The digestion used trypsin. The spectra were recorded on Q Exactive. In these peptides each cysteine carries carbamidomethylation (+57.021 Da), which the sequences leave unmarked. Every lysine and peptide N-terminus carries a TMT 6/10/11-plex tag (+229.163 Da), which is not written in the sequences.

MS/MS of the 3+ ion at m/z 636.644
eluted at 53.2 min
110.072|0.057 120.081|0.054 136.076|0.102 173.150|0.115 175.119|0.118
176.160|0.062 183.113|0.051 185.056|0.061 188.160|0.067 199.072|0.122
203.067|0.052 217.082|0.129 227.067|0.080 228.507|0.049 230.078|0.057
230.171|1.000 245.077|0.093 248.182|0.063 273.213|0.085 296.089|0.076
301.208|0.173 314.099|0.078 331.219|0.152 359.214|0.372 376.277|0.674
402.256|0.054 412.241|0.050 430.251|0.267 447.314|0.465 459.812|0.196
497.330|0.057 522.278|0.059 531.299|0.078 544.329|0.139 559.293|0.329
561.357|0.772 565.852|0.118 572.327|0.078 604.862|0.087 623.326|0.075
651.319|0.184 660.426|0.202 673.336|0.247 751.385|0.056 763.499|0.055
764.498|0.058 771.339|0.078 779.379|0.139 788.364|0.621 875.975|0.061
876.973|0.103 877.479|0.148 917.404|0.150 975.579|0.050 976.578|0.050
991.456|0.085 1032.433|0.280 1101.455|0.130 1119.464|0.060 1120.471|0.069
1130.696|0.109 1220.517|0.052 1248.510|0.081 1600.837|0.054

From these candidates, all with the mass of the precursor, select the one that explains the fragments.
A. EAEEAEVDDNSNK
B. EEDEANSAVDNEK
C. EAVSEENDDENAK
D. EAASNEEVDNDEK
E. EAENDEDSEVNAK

Which one? E, EAENDEDSEVNAK.

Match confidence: very high
Identified fragments:
| m/z | ion |
|---|---|
| 376.28 | y1 +K |
| 447.31 | y2 +A |
| 561.36 | y3 +N |
| 660.43 | y4 +V |
| 359.21 | b1 +E |
| 430.25 | b2 +A |
| 559.29 | b3 +E |
| 673.34 | b4 +N |
| 788.36 | b5 +D |
| 917.40 | b6 +E |
| 1032.43 | b7 +D |
| 1119.46 | b8 +S |
| 1248.51 | b9 +E |
| 544.33 | y3-NH3 |
| 412.24 | b2-H2O |
| 771.34 | b5-NH3 |
| 1101.46 | b8-H2O |
| 331.22 | a1 |
| 402.26 | a2 |
| 531.30 | a3 |
| 1220.52 | a9 |
| 185.06 | int. DS-H2O |
| 199.07 | int. SE-H2O |
| 203.07 | int. DS |
| 217.08 | int. SE |
| 227.07 | int. DE-H2O |
| 230.08 | int. ND |
| 245.08 | int. DE |
| 230.17 | tag ion |
| 1120.47 | b8+i |
Probable co-eluting peptide: EYEQPDANKK/3 at m/z 637.02, with b2 522.28, b3 651.32, b4 779.38, b6 991.46, y6 1130.70